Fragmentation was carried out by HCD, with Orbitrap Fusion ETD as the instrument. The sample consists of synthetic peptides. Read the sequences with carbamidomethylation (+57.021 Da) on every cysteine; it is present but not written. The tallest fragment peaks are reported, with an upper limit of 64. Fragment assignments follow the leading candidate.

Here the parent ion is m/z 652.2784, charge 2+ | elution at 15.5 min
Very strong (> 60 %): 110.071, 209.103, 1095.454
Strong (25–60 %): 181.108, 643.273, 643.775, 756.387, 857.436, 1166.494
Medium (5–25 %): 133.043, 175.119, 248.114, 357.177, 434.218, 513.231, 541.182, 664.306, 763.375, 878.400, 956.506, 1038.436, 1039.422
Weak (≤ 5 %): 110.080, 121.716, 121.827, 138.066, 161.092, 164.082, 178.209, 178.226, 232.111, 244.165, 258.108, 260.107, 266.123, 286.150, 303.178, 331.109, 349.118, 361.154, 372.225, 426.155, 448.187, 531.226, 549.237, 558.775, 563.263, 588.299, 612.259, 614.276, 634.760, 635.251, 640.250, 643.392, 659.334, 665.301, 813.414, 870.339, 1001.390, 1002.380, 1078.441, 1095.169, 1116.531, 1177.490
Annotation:
* 110.071 = Imm-H
* 133.043 = Imm-C(cam)
* 175.119 = y1+
* 181.108 = a2+
* 209.103 = b2+
* 232.111 = int. MQ-CO
* 248.114 = b3-H2O+
* 260.107 = int. MQ
* 266.123 = b3+
* 286.150 = y2-NH3+
* 303.178 = y2+
* 426.155 = b4+
* 434.218 = y3+
* 541.182 = b5+
* 563.263 = y4+
* 612.259 = a6+
* 640.250 = b6+
* 643.273 = prec-H2O++
* 643.775 = prec-H2O++ isotope
* 664.306 = y5+
* 665.301 = y5+ isotope
* 763.375 = y6+
* 870.339 = b8+
* 878.400 = y7+
* 1038.436 = y8+
* 1039.422 = y8+ isotope
* 1095.454 = y9+
* 1166.494 = y10+
Putative peptide: HAGCDVTEMQR
Confidence: confident
Mods: only the fixed ones | Chemical formula: C50H82N18O19S2 | Mass error: -1.7 ppm | Backbone bonds with an ion: 10 of 10 | Measured neutral mass: 1302.542 Da | Order not shown by the fragments: none
Further peaks fit a co-eluting peptide: TSCVTPASEQPK, 2+, precursor 652.81. Ions: y2+ 244.165, b3+ 349.118, y3+ 372.225, b4+ 448.187, b5+ 549.237, y5+ 588.299, y6+ 659.334, y7+ 756.387, y8+ 857.436, y9+ 956.506, y10+ 1116.531